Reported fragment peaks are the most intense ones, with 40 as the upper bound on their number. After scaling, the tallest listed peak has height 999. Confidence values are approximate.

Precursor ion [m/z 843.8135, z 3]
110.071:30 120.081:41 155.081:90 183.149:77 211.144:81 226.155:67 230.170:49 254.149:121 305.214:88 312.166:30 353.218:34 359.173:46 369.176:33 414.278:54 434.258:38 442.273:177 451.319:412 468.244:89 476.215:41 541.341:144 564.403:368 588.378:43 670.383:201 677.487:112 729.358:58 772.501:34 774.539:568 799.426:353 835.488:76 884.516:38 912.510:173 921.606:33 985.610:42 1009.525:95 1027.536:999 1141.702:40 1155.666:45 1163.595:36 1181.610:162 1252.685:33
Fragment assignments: y1+ at 451.319, y2+ at 564.403, y3+ at 677.487, y4+ at 774.539, y5+ at 921.606, b1+ at 442.273, b2+ at 541.341, b3+ at 670.383, b4+ at 799.426, b5+ at 912.510, b6+ at 1027.536, b8+ at 1181.610, b6-H2O+ at 1009.525, b8-H2O+ at 1163.595, a1+ at 414.278, a5+ at 884.516, int PG at 155.081, int PL-CO at 183.149, int PL at 211.144, int PGV at 254.149, int PGVV at 353.218, int NFP at 359.173, int DPGV at 369.176, int PGVVD at 468.244, int VDNF at 476.215, H immonium at 110.071, F immonium at 120.081, tag ion at 305.214
Sequence: [TMTpro]-HVEELDPGVVDNFPLLK[TMTpro] - 0.99
Calculated mass: 2528.4136 Da
Precursor mass error: +2.0 ppm
Intensity explained: 89%
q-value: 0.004
Source protein: Glutathione S-transferase A3 (Gsta3, P30115)
Protein positions: 166-182
Species: Mus musculus
Measured neutral mass: 2528.419 Da
Peptide ends: one end was not made by the enzyme
Residues whose order the peaks leave open: P7-G8, V9-N12

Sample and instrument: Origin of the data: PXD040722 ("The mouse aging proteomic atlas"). In terms of species, the sample is from Mus musculus. The sample: strain: C57BL/6J; genotype: wild type; mixed in run: ages 6, 15, 24 and 30 months. Proteolytic enzyme: trypsin. Note that the instrument was Orbitrap Fusion Lumos.